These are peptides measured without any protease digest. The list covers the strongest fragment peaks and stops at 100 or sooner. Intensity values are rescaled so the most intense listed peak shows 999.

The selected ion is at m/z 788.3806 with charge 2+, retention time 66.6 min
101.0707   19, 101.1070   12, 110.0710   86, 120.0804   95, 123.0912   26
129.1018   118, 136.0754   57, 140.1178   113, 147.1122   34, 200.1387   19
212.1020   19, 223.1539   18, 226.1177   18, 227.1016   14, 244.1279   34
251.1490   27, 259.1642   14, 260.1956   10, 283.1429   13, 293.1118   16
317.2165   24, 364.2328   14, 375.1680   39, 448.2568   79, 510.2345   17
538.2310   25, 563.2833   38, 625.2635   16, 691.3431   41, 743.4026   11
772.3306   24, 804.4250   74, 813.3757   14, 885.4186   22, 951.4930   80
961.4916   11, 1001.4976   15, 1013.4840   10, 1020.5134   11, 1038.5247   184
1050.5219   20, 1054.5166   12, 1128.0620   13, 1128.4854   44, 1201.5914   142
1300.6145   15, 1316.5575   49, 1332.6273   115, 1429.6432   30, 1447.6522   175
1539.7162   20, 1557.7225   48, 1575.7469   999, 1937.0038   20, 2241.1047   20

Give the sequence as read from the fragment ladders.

Precursor m/z 788.3806 at 2+ works out to 1574.747 Da neutral mass.

Here is the y series, read from the C-terminus and starting from water plus a proton (19.018):
y1 147.1122: +128.0944 = K
y2 260.1956: +113.0834 = L/I
y3 317.2165: +57.0209 = G
y4 448.2568: +131.0403 = M
y5 563.2833: +115.0265 = D
y6 691.3431: +128.0598 = Q
y7 804.4250: +113.0819 = L/I
y8 951.4930: +147.0680 = F
y9 1038.5247: +87.0317 = S
y10 1201.5914: +163.0667 = Y
y11 1332.6273: +131.0359 = M
y12 1447.6522: +115.0249 = D
The whole peptide (MH+) lies 128.10 above the last y ion, matching K

b-ion series, N-terminus onward, starting at 1.007 (a proton):
b2 244.1279: +243.1206 = a gap consistent with D + K, or G + W, or R + S
b3 375.1680: +131.0401 = M
b4 538.2310: +163.0630 = Y
b5 625.2635: +87.0325 = S
b6 772.3306: +147.0671 = F
b7 885.4186: +113.0880 = L/I
b ion 1316.5575: +431.1389 = an open gap
b ion 1429.6432: +113.0857 = L/I
Remaining mass between the last b ion and MH+ - H2O: 128.10 = K

matched_peptide = KDMYSFLQDMGLK; calculated_mass = 1574.747 Da. Caveat: nothing in these steps tells L from I.

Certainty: 0.99
Interpreted peaks: y1 147.1122 | y2 260.1956 | y3 317.2165 | y4 448.2568 | y5 563.2833 | y6 691.3431 | y7 804.4250 | y8 951.4930 | y9 1038.5247 | y10 1201.5914 | y11 1332.6273 | y12 1447.6522 | b2 244.1279 | b3 375.1680 | b4 538.2310 | b5 625.2635 | b6 772.3306 | b7 885.4186 | b11 1316.5575 | b12 1429.6432 | y1-18 129.1018 | y9-18 1020.5134 | b2-18 226.1177 | b2-17 227.1016 | a1 101.1070 | a4 510.2345 | prec 1575.7469 | immonium Q 101.0707 | immonium F 120.0804 | immonium Y 136.0754